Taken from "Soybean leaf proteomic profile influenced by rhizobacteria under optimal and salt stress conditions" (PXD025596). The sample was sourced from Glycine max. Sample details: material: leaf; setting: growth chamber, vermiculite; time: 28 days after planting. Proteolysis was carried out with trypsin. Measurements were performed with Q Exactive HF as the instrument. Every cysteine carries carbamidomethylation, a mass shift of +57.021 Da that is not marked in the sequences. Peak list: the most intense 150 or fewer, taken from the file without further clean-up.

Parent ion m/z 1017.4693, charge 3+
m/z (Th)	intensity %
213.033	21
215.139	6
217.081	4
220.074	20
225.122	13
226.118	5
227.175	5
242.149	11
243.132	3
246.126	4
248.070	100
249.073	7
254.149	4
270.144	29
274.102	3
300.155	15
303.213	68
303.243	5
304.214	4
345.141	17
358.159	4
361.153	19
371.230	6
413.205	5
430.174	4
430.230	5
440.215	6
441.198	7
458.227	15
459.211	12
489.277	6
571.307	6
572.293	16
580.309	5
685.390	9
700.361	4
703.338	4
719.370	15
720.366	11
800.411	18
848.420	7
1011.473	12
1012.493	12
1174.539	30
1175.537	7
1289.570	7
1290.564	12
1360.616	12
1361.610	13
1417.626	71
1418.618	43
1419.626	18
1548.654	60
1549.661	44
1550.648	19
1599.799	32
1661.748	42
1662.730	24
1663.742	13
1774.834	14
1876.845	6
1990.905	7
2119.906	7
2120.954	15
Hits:
1. SCISEGAIIEDTLLMGADYYETEADKR (99%)
Modifications: only the fixed ones | Chemical formula: C129H204N32O49S2 | Theoretical neutral mass: 3049.3896 Da | Mass error: -1.2 ppm | Explained intensity: 68% | Backbone bonds with an ion: 15 of 26 | Order not fixed by the main ion series: S1-C2, S4-E10, D11-T12, T22-E23, A24-D25, K26-R27
Peak assignments: 215.139 -> internal TL, 217.081 -> internal SE, 220.074 -> a2, 225.122 -> internal IE-H2O, 227.175 -> internal II, 242.149 -> internal GAI, 243.132 -> internal IE, 248.070 -> b2, 249.073 -> b2 M+1, 274.102 -> internal SEG, 303.213 -> y2, 304.214 -> y2 M+1, 345.141 -> internal SEGA, 358.159 -> internal IED, 361.153 -> b3, 430.174 -> b4-H2O, 459.211 -> internal IEDT, 489.277 -> y4, 719.370 -> y6, 848.420 -> y7, 1011.473 -> y8, 1174.539 -> y9, 1175.537 -> y9 M+1, 1289.570 -> y10, 1360.616 -> y11, 1361.610 -> y11 M+1, 1417.626 -> y12, 1418.618 -> y12 M+1, 1419.626 -> y12 M+2, 1548.654 -> y13, 1549.661 -> y13 M+1, 1661.748 -> y14, 1774.834 -> y15, 1876.845 -> b18, 1990.905 -> y17